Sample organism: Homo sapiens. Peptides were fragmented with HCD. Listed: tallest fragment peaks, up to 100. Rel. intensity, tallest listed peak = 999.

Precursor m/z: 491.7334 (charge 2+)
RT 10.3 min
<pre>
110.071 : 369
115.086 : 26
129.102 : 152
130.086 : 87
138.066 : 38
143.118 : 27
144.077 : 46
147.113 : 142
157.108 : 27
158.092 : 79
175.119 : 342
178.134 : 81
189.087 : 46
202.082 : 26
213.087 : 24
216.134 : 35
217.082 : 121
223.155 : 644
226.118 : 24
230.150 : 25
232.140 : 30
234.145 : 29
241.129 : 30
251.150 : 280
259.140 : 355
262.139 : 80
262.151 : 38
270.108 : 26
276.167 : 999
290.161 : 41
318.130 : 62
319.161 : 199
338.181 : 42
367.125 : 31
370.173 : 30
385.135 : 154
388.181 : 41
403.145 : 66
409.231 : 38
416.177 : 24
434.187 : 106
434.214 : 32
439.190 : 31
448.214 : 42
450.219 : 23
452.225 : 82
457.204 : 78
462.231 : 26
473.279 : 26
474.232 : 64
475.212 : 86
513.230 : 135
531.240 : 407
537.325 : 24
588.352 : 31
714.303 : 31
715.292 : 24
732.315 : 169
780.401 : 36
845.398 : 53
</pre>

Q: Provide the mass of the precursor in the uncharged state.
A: It is 981.452 Da, since (m/z − 1.00728) × 2 gives that value.

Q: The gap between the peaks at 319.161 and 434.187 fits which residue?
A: Here the gap is 115.026, a match for asparagine (N) with deamidation with its residue mass of 115.027.

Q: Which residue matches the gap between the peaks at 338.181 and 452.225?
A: That is a gap of 114.044, so it matches asparagine (N) (residue mass 114.043).

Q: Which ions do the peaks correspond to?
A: 147.113 y1, 262.139 y2, 319.161 y3, 434.187 y4, 531.240 y5, 732.315 y7, 845.398 y8, 251.150 b2, 338.181 b3, 452.225 b4, 129.102 y1-H2O, 130.086 y1-NH3, 416.177 y4-H2O, 513.230 y5-H2O, 714.303 y7-H2O, 715.292 y7-NH3, 434.214 b4-H2O, 223.155 a2, 202.082 int SN, 213.087 int PN[Deamidated], 270.108 int PN[Deamidated]G, 385.135 int PN[Deamidated]GD, 110.071 imm(H)

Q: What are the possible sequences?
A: HISNPN[Deamidated]GDK
Conf.: confident, 99%
Close rivals: none

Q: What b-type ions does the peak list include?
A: b2, b3 and b4.

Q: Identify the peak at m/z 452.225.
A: The peak at m/z 452.225 belongs to b4, i.e. the first 4 residues (HISN), charge 1+.

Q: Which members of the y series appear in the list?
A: y1, y2, y3, y4, y5, y7 and y8.

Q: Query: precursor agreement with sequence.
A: The m/z calculates to 491.7331, so the error is +0.7 ppm.